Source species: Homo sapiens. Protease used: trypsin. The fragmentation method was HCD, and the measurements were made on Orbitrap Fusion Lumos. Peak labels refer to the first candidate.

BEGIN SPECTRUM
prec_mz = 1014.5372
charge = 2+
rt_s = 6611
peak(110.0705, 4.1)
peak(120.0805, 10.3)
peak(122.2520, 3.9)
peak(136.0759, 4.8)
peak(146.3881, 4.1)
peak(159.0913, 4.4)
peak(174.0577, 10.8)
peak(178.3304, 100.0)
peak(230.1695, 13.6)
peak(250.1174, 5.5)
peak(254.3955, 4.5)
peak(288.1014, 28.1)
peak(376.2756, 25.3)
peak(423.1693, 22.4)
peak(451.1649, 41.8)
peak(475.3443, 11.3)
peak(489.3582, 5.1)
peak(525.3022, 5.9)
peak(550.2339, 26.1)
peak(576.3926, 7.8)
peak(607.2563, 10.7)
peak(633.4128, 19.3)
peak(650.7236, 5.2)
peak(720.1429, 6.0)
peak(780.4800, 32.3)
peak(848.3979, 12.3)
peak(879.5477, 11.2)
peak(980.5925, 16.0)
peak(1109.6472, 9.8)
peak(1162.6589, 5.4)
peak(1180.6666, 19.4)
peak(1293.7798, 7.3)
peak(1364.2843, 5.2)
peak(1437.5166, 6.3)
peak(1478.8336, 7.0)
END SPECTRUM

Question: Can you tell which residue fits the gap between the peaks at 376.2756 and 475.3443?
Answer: For a gap of 99.0687, the match is valine (V), with residue mass 99.0684.

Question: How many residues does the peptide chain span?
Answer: It contains 16 residues.

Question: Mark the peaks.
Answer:
376.2756: y(1)+ +K[TMT6plex]
475.3443: y(2)+ +V
576.3926: y(3)+ +T
633.4128: y(4)+ +G
780.4800: y(5)+ +F
879.5477: y(6)+ +V
980.5925: y(7)+ +T
1109.6472: y(8)+ +E
1180.6666: y(9)+ +A
1293.7798: y(10)+ +L
1478.8336: y(12)+ +GQ
174.0577: b(1)+ +[Acetyl]-M
288.1014: b(2)+ +N
451.1649: b(3)+ +Y
550.2339: b(4)+ +V
607.2563: b(5)+ +G
848.3979: b(7)+ +QL
1162.6589: y(9)-H2O+
423.1693: a(3)+
120.0805: Imm-F
136.0759: Imm-Y
230.1695: intact tag

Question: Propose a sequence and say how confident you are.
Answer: [Acetyl]-MNYVGQLAETVFGTVK[TMT6plex]
Estimated probability: 0.99

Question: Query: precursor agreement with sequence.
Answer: The calculated m/z is 1014.5373, so the error is -0.1 ppm.